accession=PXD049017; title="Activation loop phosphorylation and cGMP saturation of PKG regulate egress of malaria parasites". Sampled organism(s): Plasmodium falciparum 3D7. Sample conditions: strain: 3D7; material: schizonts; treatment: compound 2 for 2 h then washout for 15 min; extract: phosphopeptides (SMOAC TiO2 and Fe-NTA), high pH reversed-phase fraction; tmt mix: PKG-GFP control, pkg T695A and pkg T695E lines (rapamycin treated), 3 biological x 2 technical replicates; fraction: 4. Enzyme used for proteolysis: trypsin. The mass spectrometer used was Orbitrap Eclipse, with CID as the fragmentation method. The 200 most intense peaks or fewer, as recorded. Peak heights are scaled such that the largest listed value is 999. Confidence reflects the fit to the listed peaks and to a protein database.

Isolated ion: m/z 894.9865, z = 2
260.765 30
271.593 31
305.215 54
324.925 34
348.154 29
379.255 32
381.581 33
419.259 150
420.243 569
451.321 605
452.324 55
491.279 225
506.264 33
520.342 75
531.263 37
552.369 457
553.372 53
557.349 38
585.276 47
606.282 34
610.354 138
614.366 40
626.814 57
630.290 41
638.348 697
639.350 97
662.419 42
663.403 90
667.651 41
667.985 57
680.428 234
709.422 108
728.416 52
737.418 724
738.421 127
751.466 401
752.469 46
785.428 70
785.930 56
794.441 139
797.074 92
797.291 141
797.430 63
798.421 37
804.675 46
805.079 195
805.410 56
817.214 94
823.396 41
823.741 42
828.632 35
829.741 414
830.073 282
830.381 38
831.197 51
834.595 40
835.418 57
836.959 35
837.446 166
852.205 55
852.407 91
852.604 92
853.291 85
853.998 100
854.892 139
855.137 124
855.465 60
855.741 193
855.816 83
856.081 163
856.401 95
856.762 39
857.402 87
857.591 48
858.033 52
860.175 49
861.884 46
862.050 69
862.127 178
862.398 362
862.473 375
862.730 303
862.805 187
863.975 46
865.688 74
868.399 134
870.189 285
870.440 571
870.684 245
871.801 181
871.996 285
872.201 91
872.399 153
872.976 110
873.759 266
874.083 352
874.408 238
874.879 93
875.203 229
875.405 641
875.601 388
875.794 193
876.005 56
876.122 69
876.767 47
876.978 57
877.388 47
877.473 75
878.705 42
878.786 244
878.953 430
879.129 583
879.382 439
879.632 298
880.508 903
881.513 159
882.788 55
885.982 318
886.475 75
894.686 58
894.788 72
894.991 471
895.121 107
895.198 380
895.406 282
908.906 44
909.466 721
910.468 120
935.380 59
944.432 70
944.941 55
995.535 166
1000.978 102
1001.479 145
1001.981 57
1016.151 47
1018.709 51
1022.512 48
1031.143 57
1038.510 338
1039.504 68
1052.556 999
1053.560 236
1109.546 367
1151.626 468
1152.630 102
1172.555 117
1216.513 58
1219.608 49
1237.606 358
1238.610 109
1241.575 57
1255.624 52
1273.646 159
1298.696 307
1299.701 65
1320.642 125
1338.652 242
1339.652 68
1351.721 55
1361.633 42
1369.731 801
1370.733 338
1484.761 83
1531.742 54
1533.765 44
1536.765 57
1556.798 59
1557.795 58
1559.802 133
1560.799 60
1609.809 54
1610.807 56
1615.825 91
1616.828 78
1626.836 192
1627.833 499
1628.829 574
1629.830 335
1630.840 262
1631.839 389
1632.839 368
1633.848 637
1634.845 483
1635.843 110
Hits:
1. [TMTpro]-DAFVGDEAQTK[TMTpro] (99%)
Mods: a TMTpro tag on the N-terminus and a TMTpro tag on K11
Molecular formula: C66[13C]14H127N15[15N]4O26
Calculated monoisotopic mass: 1787.9551 Da
Precursor error: +1.9 ppm
Backbone bonds with an ion: 10 of 10
Source protein: Actin-1 (ACT1, Q8I4X0)
Taxon: Plasmodium falciparum
Peak labels:
305.215 whole tag
420.243 b1
451.321 y1
452.324 y1 isotope
491.279 b2
552.369 y2
553.372 y2 isotope
610.354 a3
638.348 b3
639.350 b3 isotope
662.419 y3-18
663.403 y3-17
680.428 y3
709.422 a4
737.418 b4
738.421 b4 isotope
751.466 y4
752.469 y4 isotope
794.441 b5
880.508 y5
881.513 y5 isotope
885.982 p-18^2+
894.991 p^2+
909.466 b6
910.468 b6 isotope
995.535 y6
1038.510 b7
1039.504 b7 isotope
1052.556 y7
1053.560 y7 isotope
1109.546 b8
1151.626 y8
1152.630 y8 isotope
1237.606 b9
1238.610 b9 isotope
1298.696 y9
1299.701 y9 isotope
1320.642 b10-18
1338.652 b10
1339.652 b10 isotope
1351.721 y10-18
1369.731 y10
1370.733 y10 isotope